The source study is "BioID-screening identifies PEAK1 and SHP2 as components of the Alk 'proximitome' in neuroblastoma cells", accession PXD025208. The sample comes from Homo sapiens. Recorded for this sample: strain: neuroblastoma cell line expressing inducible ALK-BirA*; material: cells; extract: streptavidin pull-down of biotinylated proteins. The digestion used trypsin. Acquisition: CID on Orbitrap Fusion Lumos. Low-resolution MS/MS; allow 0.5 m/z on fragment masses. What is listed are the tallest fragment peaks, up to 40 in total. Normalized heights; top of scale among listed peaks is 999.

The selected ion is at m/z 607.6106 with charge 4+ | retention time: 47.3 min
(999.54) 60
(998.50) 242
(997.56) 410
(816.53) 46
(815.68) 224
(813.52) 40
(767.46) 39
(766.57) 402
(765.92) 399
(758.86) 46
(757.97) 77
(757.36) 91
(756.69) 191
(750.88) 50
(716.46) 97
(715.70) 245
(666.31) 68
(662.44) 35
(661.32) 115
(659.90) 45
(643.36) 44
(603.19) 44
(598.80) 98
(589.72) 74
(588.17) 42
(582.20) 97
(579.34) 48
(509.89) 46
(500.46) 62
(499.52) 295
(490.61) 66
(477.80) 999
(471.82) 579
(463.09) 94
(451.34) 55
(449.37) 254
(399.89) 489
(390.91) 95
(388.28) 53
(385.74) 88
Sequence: [TMTpro]-APSTHVTK[TMTpro]PSFSQK[TMTpro]
ID confidence: 99%
Close rivals: none close
Formula: C91[13C]21H182N22[15N]6O30
Error: +1.2 ppm
Matched intensity: 59%
Cleavages seen: 8 of 13
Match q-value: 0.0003
Taxon: Homo sapiens
Order not fixed by the main ion series: A1-T4, T7-K8, P9-S10
Peak labels: 451.34 y1; 579.34 y2; 666.31 y3; 813.52 y4; 997.56 y6; 765.92 y8++; 815.68 y9++; 661.32 b4; 399.89 b5++; 449.37 b6++; 477.80 b8+++; 643.36 b4-H2O; 499.52 y6++ or b7++; 715.70 y7++ or b8++; 757.36 y8-NH3++ or y8-H2O++; 603.19 prec-H2O++++; 662.44 b4 isotope